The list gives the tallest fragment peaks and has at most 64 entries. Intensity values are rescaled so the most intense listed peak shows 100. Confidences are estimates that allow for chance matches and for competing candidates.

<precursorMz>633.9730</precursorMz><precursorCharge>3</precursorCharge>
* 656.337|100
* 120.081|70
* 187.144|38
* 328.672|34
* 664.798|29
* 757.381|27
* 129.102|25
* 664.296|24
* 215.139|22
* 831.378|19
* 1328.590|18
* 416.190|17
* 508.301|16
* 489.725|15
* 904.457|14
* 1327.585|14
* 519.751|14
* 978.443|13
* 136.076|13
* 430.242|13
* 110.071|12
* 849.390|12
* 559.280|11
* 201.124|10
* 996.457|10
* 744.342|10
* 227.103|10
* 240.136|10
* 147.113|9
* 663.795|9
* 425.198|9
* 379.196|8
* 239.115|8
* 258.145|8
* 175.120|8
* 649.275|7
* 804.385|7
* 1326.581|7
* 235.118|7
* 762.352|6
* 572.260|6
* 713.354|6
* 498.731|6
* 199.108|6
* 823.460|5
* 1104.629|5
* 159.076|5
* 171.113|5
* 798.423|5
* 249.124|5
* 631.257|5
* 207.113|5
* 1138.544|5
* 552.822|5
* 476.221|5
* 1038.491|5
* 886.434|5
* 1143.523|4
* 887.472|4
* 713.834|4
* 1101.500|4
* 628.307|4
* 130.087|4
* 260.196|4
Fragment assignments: 175.120 = y1 +R | 430.242 = y4 +TPG | 559.280 = y5 +E | 656.337 = y6 +P | 328.672 = y6++ | 757.381 = y7 +T | 379.196 = y7++ | 904.457 = y8 +F | 1138.544 = y10 +SF | 239.115 = b2 +TH | 649.275 = b6 | 762.352 = b7 +I | 849.390 = b8 +S | 425.198 = b8++ | 996.457 = b9 +F | 498.731 = b9++ | 1143.523 = b10 +F | 572.260 = b10++ | 207.113 = y4-NH3++ | 886.434 = y8-H2O | 631.257 = b6-H2O | 744.342 = b7-H2O | 831.378 = b8-H2O | 416.190 = b8-H2O++ | 978.443 = b9-H2O | 489.725 = b9-H2O++ | 628.307 = p-NH3+++ | 159.076 = internal-AS | 171.113 = internal-TP-CO | 199.108 = internal-TP | 201.124 = internal-SI | 227.103 = internal-PE | 249.124 = internal-FT | 110.071 = immonium H | 120.081 = immonium F
Call: THHDASISFFTPETPGR
How sure: confident
PTMs: none | Intensity explained: 61% | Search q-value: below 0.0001 | Protein match: Activating signal cointegrator 1 complex subunit 3 (Ascc3, E9PZJ8) | Order not fixed by the main ion series: T1-H2, H3-S6, T14-G16

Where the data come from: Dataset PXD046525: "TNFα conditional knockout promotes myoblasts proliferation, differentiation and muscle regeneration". The origin of the sample is Mus musculus. The protease here was trypsin. MS/MS on Orbitrap Exploris 480, fragmentation by HCD.